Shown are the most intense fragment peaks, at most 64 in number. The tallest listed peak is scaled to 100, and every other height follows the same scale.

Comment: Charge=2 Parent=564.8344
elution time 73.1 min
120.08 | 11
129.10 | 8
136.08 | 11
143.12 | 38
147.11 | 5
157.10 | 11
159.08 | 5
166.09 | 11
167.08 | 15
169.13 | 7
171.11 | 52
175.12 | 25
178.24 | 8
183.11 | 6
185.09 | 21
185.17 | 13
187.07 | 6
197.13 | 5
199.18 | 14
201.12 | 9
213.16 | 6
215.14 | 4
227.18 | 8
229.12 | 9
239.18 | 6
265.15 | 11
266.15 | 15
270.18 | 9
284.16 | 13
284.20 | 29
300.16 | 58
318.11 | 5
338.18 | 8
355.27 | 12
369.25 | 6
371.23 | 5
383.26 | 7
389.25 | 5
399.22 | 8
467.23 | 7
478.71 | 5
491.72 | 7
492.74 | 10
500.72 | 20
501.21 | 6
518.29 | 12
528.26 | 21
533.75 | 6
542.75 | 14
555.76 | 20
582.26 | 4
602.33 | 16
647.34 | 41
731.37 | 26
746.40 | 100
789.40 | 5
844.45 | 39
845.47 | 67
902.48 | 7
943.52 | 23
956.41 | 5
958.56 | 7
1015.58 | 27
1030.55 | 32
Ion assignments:
ion	m/z
a2+	143.12
b2+	171.11
y1+	175.12
GLV internal	270.18
b3+	284.20
a4+	355.27
GLVV internal	369.25
b4+	383.26
y3+	389.25
y4+	518.29
y5+	647.34
y6+	746.40
y7+	845.47
y8+	958.56
y9+	1015.58
Candidate sequences: {"LGLVVEELTR": "high"}
Mods: none
Theoretical neutral mass: 1127.6550 Da
Precursor error: -0.7 ppm
Matched intensity: 42%
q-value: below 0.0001
Neutral mass: 1127.654 Da
Order not fixed by the main ion series: L8-T9

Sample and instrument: Derived from Moorella thermoacetica ATCC 39073. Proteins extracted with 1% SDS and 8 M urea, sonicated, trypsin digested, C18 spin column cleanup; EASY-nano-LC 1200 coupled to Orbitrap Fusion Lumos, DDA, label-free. Sample conditions: strain: ATCC 39073. The protease used was trypsin. Acquired on Orbitrap Fusion Lumos with HCD.